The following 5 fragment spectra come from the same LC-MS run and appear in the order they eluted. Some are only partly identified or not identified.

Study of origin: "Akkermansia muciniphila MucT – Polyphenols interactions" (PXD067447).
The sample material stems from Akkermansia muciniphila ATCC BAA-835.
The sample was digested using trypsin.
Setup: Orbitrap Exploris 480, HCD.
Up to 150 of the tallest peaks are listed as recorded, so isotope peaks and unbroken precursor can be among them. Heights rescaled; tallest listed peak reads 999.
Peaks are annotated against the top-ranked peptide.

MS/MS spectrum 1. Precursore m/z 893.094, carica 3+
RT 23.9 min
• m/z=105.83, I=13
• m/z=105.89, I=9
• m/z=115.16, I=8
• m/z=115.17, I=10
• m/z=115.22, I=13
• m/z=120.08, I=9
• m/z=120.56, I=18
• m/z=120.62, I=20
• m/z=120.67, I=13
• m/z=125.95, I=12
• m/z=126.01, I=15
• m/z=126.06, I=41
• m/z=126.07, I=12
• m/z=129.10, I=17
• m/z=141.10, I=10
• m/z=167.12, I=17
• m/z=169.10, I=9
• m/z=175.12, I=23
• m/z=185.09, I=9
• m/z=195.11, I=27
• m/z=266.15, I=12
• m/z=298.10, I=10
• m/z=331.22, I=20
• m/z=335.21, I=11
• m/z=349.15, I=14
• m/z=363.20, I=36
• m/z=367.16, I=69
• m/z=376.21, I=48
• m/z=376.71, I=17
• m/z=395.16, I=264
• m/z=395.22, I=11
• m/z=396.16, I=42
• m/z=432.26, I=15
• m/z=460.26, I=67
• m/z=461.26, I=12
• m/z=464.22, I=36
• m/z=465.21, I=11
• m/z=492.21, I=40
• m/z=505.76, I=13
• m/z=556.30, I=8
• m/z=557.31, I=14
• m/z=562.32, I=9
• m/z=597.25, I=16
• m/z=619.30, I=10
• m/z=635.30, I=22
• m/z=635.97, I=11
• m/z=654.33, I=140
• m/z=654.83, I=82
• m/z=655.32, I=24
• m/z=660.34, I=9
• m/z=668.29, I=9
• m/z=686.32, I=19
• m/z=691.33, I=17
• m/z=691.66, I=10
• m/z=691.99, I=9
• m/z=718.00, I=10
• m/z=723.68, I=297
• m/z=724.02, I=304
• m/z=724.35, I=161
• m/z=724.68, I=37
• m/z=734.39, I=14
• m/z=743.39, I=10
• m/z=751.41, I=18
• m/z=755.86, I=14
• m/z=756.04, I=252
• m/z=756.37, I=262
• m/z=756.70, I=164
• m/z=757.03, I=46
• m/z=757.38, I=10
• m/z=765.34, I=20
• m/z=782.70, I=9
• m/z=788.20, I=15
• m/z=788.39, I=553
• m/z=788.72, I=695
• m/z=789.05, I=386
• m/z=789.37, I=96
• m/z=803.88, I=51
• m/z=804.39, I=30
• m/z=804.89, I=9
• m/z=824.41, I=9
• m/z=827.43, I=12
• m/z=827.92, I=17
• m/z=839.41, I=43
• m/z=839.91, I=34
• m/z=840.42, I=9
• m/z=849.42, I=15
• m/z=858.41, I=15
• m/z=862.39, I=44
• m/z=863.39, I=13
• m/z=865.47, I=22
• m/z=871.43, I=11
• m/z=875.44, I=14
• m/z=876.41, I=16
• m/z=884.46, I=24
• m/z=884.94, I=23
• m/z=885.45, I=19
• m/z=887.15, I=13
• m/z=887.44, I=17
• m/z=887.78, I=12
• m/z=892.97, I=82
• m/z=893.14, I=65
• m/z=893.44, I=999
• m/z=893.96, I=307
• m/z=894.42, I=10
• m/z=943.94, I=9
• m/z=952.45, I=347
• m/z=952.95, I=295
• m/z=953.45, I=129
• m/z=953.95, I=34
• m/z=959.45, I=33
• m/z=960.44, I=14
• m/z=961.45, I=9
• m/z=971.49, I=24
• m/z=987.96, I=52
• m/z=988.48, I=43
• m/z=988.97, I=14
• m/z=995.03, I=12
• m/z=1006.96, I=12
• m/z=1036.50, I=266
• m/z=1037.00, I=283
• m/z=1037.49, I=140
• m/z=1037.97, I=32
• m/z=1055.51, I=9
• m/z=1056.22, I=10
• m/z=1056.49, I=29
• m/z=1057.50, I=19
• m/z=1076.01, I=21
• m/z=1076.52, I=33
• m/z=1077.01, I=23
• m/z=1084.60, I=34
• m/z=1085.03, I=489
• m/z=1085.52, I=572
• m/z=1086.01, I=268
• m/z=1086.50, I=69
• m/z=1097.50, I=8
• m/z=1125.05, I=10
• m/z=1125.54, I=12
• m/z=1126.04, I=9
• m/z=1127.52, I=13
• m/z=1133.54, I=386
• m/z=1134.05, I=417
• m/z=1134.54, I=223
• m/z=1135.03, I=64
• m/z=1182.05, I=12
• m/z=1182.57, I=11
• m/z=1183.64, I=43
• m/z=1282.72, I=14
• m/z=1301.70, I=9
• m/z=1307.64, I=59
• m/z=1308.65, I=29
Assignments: y1 +R (175.12), y2 +R (331.22), y3 +E (460.26), y4 +P (557.31), y6 +PP (751.41), y6^2+ (376.21), y8^2+ +MQ (505.76), y11 +APE (1307.64), y11^2+ (654.33), y14^2+ +PSD (803.88), y15^2+ +A (839.41), y17^2+ +PE (952.45), y18^2+ +A (987.96), y19^2+ +P (1036.50), y20^2+ +P (1085.03), y21^2+ +P (1133.54), y22^3+ +P (788.39), b9 (871.43), y6-NH3 (734.39), y17-NH3^2+ (943.94), y20-H2O^2+ (1076.01), y20-NH3^2+ (1076.52), y21-NH3^2+ (1125.05), b3-NH3 (298.10), b4-NH3 (395.16), b5-NH3 (492.21), b7-NH3 (686.32), p-NH3^3+ (887.44), internal-AP-CO (141.10), internal-PP-CO (167.12), internal-AP (169.10), internal-PS (185.09), internal-PP (195.11), internal-APP (266.15), internal-APPP (363.20), internal-PEAPSD (597.25), y6^2+ 13C (376.71), b4-NH3 13C (396.16), y3 13C (461.26), y11^2+ 13C (654.83), y22^3+ 13C (788.72), y22^3+ 13C2 (789.05), y14^2+ 13C (804.39), y14^2+ 13C2 (804.89), y15^2+ 13C (839.91), y17^2+ 13C (952.95), y17^2+ 13C2 (953.45), y17^2+ 13C3 (953.95), y19^2+ 13C (1037.00), y20^2+ 13C (1085.52), y21-NH3^2+ 13C (1125.54), y21-NH3^2+ 13C2 (1126.04), y21^2+ 13C (1134.05), y21^2+ 13C2 (1134.54), y11 13C (1308.65)
Candidate peptides:
1) QDAPPPPAPEAPSDAPEMQPPPERR (high, 99%)
Intensity explained: 57% | Termini: one end was not made by the enzyme

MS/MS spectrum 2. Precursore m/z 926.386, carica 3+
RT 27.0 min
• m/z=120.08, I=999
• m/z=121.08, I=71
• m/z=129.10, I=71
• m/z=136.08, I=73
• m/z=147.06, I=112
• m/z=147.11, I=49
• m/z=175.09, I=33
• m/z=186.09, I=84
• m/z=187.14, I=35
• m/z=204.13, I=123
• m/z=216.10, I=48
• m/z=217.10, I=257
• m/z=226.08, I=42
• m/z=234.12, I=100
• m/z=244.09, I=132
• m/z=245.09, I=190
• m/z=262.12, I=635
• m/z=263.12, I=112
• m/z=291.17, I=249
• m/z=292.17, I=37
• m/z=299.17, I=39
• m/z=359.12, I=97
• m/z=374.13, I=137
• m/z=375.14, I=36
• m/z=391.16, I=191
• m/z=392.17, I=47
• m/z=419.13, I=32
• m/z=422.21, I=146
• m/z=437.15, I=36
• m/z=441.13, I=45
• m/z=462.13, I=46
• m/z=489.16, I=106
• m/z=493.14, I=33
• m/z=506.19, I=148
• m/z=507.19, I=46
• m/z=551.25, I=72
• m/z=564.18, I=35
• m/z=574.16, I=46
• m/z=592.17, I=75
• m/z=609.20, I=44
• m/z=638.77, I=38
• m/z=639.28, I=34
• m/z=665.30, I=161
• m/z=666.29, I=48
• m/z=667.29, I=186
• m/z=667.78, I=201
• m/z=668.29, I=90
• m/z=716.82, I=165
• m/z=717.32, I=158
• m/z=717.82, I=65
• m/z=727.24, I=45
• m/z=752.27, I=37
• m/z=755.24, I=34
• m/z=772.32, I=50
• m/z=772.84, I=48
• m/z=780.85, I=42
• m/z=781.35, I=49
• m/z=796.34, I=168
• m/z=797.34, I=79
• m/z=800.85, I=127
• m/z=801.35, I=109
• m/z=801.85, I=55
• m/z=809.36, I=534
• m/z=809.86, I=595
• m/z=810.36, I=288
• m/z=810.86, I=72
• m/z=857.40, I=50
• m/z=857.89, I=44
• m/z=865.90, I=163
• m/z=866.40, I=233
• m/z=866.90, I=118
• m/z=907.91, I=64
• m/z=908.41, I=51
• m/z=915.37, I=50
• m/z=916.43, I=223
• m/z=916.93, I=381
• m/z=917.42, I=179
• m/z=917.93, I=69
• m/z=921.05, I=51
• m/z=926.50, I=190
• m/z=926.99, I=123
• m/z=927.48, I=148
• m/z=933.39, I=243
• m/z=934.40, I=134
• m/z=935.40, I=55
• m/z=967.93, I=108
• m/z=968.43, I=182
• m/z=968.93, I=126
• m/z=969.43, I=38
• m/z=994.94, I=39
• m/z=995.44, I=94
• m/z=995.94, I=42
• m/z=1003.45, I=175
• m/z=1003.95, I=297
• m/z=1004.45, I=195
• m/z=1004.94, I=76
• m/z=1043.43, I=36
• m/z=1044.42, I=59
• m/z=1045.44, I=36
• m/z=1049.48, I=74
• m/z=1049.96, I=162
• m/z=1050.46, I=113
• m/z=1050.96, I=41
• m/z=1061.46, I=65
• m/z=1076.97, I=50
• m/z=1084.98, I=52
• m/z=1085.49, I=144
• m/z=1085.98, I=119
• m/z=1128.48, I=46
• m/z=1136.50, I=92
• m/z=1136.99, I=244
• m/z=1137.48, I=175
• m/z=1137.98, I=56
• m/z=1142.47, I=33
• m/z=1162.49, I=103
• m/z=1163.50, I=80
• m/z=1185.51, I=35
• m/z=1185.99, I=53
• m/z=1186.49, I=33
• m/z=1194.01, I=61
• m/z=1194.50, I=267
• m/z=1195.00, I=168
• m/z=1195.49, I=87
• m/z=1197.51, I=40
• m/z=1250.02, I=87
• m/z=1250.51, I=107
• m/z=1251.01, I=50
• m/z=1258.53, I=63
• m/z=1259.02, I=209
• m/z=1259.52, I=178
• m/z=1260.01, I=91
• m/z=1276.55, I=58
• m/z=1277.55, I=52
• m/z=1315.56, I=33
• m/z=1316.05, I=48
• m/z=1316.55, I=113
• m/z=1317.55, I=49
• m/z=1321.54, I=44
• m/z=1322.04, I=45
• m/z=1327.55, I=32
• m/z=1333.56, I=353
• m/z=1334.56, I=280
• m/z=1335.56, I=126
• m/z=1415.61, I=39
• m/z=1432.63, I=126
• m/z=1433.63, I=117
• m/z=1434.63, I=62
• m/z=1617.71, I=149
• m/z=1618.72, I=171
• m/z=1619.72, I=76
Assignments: y1 +K (147.11), y2 +G (204.13), y3 +S (291.17), y4 +M (422.21), y5 +E (551.25), y6 +N (665.30), y7 +M (796.34), y8 +H (933.39), y9 +Q (1061.46), y10 +T (1162.49), y11 +N (1276.55), y11^2+ (638.77), y12 +G (1333.56), y12^2+ (667.29), y13 +V (1432.63), y13^2+ (716.82), y14^2+ +Q (780.85), y15 +G (1617.71), y15^2+ (809.36), y16^2+ +I (865.90), y17^2+ +T (916.43), y18^2+ +C(+71.04) (1003.45), y19^2+ +Y (1084.98), y20^2+ +C (1136.50), y21^2+ +D (1194.01), y22^2+ +E (1258.53), y23^2+ +N (1315.56), b2 +FN (262.12), b3 +E (391.16), b4 +D (506.19), b5 +C (609.20), y1-H2O (129.10), y8-H2O (915.37), y9-NH3 (1044.42), y12-NH3 (1316.55), y13-NH3 (1415.61), y15-NH3^2+ (800.85), y16-NH3^2+ (857.40), y17-NH3^2+ (907.91), y18-NH3^2+ (994.94), y21-NH3^2+ (1185.51), y22-NH3^2+ (1250.02), b2-NH3 (245.09), b3-NH3 (374.13), b4-NH3 (489.16), b5-NH3 (592.17), b6-NH3 (755.24), a2 (234.12), internal-GQ (186.09), internal-NT (216.10), internal-NE-H2O (226.08), internal-NE (244.09), internal-IGQ (299.17), internal-NED (359.12), internal-CYC(+71.04) (441.13), internal-NEDC (462.13), Imm-F (120.08), Imm-Y (136.08), Imm-F 13C (121.08), b2 13C (263.12), y3 13C (292.17), b3-NH3 13C (375.14), b3 13C (392.17), b4 13C (507.19), y13^2+ 13C (717.32), y13^2+ 13C2 (717.82), y14^2+ 13C (781.35), y7 13C (797.34), y15-NH3^2+ 13C (801.35), y15-NH3^2+ 13C2 (801.85), y15^2+ 13C (809.86), y15^2+ 13C2 (810.36), y16-NH3^2+ 13C (857.89), y16^2+ 13C (866.40), y16^2+ 13C2 (866.90), y17-NH3^2+ 13C (908.41), y17^2+ 13C (916.93), y17^2+ 13C2 (917.42), y17^2+ 13C3 (917.93), y8 13C (934.40), y8 13C2 (935.40), y18^2+ 13C (1003.95), y18^2+ 13C2 (1004.45), y11 13C (1277.55), y12-NH3 13C (1317.55), y12 13C (1334.56), y12 13C2 (1335.56), y13 13C (1433.63), y13 13C2 (1434.63), y15 13C (1618.72), y15 13C2 (1619.72)
Candidate peptides:
1) FNEDCYC(+71.04)TIGQVGNTQHMNEMSGK (medium, 75%)

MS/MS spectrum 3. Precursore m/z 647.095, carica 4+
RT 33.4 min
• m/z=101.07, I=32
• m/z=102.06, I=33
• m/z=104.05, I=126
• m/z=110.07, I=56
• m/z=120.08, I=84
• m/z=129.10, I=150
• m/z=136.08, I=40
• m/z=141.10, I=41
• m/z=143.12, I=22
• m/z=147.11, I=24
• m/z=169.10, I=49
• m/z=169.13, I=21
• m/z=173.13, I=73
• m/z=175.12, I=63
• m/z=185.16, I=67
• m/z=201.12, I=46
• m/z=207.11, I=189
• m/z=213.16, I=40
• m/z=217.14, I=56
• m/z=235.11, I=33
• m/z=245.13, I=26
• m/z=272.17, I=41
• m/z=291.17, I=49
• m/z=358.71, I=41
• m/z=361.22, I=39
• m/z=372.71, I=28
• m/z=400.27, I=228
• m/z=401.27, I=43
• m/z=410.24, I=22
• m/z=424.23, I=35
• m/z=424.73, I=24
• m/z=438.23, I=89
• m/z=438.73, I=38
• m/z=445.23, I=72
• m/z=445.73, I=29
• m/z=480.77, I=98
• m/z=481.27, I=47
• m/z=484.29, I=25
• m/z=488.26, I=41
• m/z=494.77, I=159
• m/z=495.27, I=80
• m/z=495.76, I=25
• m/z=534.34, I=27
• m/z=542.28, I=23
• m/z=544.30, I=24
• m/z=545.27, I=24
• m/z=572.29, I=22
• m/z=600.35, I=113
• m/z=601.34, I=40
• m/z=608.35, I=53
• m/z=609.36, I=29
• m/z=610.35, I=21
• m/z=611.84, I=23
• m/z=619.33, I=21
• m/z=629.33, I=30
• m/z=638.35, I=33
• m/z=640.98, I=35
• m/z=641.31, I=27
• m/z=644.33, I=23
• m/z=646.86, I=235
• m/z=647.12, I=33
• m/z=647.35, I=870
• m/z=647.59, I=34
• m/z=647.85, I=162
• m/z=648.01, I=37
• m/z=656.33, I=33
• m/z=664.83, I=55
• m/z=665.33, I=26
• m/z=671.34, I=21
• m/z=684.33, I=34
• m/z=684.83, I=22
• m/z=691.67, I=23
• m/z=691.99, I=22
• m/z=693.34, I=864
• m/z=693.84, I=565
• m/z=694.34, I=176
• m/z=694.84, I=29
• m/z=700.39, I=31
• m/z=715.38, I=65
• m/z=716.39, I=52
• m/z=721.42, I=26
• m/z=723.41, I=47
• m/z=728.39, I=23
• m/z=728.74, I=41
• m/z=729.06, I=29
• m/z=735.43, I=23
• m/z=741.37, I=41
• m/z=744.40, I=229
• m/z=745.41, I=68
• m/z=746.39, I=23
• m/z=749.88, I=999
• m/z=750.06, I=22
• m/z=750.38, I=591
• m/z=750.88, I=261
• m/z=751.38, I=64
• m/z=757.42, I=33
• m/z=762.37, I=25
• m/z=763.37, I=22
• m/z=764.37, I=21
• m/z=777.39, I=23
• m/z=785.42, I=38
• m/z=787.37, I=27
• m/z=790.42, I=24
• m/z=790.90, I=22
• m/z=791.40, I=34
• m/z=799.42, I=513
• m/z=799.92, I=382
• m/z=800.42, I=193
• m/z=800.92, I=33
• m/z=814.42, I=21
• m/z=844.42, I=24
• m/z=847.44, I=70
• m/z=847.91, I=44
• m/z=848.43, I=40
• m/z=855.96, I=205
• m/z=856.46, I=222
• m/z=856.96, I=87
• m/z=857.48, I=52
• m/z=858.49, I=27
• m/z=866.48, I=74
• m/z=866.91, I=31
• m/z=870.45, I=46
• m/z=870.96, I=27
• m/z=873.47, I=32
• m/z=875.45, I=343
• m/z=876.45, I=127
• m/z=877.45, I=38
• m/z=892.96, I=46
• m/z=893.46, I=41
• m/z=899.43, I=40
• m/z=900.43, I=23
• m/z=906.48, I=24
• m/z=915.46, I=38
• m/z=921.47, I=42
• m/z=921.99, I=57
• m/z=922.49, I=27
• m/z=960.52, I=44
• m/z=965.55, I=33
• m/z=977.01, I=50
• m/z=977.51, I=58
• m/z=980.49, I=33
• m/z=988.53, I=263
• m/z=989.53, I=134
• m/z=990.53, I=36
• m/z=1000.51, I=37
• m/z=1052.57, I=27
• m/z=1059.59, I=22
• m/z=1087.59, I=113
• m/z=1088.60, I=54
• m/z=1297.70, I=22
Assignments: y1 +R (175.12), y3 +SV (361.22), y6 +GT(-18.01)V (600.35), y7 +D (715.38), y8 +E (844.42), y9 +A (915.46), y12^2+ +QRE (664.83), y13^2+ +G (693.34), y14^2+ +L (749.88), y15^2+ +V (799.42), y16^2+ +L (855.96), y17^2+ +M (921.47), b4 (484.29), b5^2+ +P (291.17), b6 +Y (744.40), b6^2+ (372.71), b7 +M (875.45), b7^2+ (438.23), b8 +L (988.53), b8^2+ (494.77), b9 +V (1087.59), b9^2+ (544.30), y13-H2O^2+ (684.33), y14-NH3^2+ (741.37), y15-H2O^2+ (790.42), y15-NH3^2+ (790.90), y16-NH3^2+ (847.44), a2 (201.12), internal-LV-CO (185.16), internal-LV (213.16), internal-ML-CO (217.14), internal-ML (245.13), Imm-Q (101.07), Imm-E (102.06), Imm-M (104.05), Imm-Y (136.08), b7^2+ 13C (438.73), b8^2+ 13C (495.27), y12^2+ 13C (665.33), y13-H2O^2+ 13C (684.83), y13^2+ 13C (693.84), y13^2+ 13C2 (694.34), y13^2+ 13C3 (694.84), b6 13C (745.41), y14^2+ 13C (750.38), y14^2+ 13C2 (750.88), y14^2+ 13C3 (751.38), y15^2+ 13C (799.92), y15^2+ 13C2 (800.42), y15^2+ 13C3 (800.92), y16^2+ 13C (856.46), y16^2+ 13C2 (856.96), b7 13C (876.45), b7 13C2 (877.45), b8 13C (989.53), b8 13C2 (990.53), b9 13C (1088.60)
Candidate peptides:
1) LDRVPYMLVLGQREAEDGT(-18.01)VSVR (medium, 75%)
2) LDRVPYMLVLGQREAEDGTVS(-18.01)VR (very low, 5%)
The peaks do not settle the modification site.

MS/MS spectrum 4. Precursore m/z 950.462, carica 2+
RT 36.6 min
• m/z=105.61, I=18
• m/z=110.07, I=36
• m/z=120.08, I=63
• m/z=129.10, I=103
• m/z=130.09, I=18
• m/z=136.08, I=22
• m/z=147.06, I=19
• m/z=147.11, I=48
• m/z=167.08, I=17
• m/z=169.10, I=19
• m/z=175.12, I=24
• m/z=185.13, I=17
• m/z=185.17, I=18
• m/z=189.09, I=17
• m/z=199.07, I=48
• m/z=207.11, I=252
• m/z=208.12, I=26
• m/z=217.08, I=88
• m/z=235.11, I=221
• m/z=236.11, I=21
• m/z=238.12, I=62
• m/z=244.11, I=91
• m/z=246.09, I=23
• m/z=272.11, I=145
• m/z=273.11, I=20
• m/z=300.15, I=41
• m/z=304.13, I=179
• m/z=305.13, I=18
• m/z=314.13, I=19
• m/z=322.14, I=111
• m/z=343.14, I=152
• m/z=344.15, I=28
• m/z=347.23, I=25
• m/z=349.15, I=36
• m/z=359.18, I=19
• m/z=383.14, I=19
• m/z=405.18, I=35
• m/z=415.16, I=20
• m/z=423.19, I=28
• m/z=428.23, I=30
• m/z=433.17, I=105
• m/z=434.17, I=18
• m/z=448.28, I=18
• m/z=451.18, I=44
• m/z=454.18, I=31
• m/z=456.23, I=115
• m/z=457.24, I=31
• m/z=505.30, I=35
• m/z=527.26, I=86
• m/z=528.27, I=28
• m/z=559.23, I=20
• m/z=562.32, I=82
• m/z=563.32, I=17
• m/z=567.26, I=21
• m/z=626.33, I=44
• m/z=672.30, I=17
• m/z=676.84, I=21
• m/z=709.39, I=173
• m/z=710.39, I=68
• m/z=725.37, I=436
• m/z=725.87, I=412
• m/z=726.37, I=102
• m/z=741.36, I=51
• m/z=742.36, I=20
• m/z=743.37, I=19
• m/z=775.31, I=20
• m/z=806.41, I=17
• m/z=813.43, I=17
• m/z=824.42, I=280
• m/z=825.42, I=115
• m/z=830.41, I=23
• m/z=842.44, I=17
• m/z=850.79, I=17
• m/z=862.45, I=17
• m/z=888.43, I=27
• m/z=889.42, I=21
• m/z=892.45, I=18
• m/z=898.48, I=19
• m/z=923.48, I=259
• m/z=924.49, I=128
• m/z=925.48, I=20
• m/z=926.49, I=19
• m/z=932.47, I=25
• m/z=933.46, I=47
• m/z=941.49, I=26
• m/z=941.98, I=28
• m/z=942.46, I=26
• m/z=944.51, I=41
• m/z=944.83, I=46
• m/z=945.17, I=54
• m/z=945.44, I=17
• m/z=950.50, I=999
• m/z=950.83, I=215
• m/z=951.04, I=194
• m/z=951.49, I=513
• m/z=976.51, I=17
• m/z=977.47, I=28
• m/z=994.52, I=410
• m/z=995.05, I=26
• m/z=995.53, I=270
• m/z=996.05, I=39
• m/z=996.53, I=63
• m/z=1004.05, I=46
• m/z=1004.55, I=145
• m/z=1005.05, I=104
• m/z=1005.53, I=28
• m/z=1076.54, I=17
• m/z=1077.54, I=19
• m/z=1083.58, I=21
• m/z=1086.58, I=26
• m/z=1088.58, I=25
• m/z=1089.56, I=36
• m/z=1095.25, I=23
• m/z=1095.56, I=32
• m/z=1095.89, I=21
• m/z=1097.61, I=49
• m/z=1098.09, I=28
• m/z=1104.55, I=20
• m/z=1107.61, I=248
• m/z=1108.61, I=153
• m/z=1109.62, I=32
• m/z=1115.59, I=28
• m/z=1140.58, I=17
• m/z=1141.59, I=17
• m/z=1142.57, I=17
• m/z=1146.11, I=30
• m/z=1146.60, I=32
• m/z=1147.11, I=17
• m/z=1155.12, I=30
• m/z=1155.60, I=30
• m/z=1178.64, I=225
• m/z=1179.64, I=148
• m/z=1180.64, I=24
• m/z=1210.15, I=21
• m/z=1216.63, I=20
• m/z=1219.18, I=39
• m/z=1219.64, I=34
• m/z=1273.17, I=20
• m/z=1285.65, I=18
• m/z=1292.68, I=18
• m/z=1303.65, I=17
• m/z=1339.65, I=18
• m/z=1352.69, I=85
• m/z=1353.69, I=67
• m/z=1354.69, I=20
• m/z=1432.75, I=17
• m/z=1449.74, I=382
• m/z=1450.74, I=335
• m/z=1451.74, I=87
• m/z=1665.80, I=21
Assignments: y1 +K (147.11), y3 +SI (347.23), y4 +T (448.28), y5 +G (505.30), y6 +G (562.32), y7 +F (709.39), y8 +D (824.42), y9 +V (923.48), y10 +A (994.52), y11 +L (1107.61), y12 +A (1178.64), y13 +C(+71.04) (1352.69), y13^2+ (676.84), y14 +P (1449.74), y14^2+ (725.37), b2 +SF (235.11), b3 +S (322.14), b4 +E (451.18), y1-H2O (129.10), y1-NH3 (130.09), y8-H2O (806.41), y10-H2O (976.51), b3-H2O (304.13), b4-H2O (433.17), b7-H2O (775.31), a2 (207.11), a4 (423.19), internal-AL (185.13), internal-TS (189.09), internal-SE-H2O (199.07), internal-SE (217.08), internal-PC(+71.04)-CO (244.11), internal-C(+71.04)A (246.09), internal-PC(+71.04) (272.11), internal-SEP (314.13), internal-PC(+71.04)A (343.14), internal-C(+71.04)AL (359.18), internal-PC(+71.04)AL (456.23), internal-PC(+71.04)ALA (527.26), internal-PC(+71.04)ALAV (626.33), Imm-F (120.08), a2 13C (208.12), b2 13C (236.11), internal-PC(+71.04) 13C (273.11), b3-H2O 13C (305.13), internal-PC(+71.04)A 13C (344.15), b4-H2O 13C (434.17), internal-PC(+71.04)AL 13C (457.24), internal-PC(+71.04)ALA 13C (528.27), y6 13C (563.32), y7 13C (710.39), y14^2+ 13C (725.87), y14^2+ 13C2 (726.37), y8 13C (825.42), y9 13C (924.49), y9 13C2 (925.48), y9 13C3 (926.49), y10 13C (995.53), y10 13C2 (996.53), y11 13C (1108.61), y11 13C2 (1109.62), y12 13C (1179.64), y12 13C2 (1180.64), y13 13C (1353.69), y13 13C2 (1354.69), y14 13C (1450.74), y14 13C2 (1451.74)
Candidate peptides:
1) SFSEPC(+71.04)ALAVDFGGTSIK (fairly high, 90%)
Intensity explained: 63%

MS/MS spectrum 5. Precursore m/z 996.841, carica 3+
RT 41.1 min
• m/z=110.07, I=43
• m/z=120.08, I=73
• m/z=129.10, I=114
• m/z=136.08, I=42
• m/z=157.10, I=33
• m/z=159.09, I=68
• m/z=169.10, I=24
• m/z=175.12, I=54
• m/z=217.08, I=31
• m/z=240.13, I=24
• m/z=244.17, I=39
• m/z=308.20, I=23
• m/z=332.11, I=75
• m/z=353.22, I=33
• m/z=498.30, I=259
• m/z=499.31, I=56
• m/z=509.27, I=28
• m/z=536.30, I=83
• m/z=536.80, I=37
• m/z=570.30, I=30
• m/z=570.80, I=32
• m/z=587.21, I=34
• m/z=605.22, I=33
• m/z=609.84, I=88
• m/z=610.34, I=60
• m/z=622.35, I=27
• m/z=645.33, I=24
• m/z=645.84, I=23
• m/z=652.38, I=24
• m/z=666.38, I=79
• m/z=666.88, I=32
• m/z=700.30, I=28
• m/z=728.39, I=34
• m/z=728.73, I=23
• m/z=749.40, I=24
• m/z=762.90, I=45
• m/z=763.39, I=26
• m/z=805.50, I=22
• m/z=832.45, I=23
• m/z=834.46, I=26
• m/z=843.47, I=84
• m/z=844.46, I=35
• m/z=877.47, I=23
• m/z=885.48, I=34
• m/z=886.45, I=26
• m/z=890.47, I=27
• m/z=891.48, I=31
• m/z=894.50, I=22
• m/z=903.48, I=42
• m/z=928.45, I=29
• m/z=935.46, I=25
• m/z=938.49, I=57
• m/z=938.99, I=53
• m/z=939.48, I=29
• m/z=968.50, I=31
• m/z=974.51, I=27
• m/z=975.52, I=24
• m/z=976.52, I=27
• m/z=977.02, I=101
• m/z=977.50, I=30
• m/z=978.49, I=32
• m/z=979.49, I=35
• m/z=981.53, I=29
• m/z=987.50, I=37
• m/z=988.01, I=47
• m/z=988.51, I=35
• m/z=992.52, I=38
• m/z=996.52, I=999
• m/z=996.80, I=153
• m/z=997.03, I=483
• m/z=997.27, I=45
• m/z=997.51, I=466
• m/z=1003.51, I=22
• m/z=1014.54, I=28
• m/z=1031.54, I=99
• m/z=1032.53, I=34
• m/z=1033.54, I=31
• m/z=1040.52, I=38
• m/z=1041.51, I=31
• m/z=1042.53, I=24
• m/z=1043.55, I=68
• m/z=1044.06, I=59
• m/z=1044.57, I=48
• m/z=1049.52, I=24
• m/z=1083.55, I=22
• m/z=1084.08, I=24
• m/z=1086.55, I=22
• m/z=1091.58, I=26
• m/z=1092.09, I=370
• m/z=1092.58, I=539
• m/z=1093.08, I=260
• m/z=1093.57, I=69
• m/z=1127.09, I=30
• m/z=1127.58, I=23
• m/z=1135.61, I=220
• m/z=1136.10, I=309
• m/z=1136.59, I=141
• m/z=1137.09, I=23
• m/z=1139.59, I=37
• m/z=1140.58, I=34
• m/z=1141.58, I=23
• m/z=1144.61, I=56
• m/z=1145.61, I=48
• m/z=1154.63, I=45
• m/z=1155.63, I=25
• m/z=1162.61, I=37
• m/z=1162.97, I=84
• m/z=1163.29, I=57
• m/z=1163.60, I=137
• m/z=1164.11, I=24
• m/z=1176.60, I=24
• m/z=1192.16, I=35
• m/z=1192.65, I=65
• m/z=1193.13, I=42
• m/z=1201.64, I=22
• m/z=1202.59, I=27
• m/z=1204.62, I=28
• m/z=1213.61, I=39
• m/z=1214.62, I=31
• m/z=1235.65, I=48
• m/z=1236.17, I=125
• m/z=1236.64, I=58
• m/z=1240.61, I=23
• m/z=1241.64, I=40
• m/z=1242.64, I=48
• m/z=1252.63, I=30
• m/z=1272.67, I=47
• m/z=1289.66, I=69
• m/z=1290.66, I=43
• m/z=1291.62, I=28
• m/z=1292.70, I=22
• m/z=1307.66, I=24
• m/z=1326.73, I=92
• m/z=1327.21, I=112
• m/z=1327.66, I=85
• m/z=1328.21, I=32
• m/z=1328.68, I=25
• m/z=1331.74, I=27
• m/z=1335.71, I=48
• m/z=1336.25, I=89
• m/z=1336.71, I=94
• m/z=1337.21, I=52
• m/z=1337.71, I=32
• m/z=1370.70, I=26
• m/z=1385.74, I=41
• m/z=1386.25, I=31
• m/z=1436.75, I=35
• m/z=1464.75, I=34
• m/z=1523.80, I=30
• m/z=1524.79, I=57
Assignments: y1 +R (175.12), y6 (749.40), y10 (1289.66), y10^2+ (645.33), y11 +F (1436.75), y13^2+ +KV (832.45), y15^2+ +PD (938.49), y17^2+ +PL (1043.55), y18^2+ +P (1092.09), y19^2+ +S (1135.61), y20^2+ +I (1192.16), y21^2+ +S (1235.65), b2 +SE (217.08), b3 +D (332.11), b5 +WS (605.22), y19-NH3^2+ (1127.09), b5-H2O (587.21), b6-H2O (700.30), internal-PPL (308.20), Imm-F (120.08), Imm-Y (136.08), Imm-W (159.09), y15^2+ 13C (938.99), y15^2+ 13C2 (939.48), y17^2+ 13C (1044.06), y19^2+ 13C (1136.10), y21^2+ 13C (1236.17), y10 13C (1290.66)
Candidate peptides:
1) SEDWSISPPLPDKVFPWEKYNPVTR picked at isotope +1 (high, 99%)
Intensity explained: 21%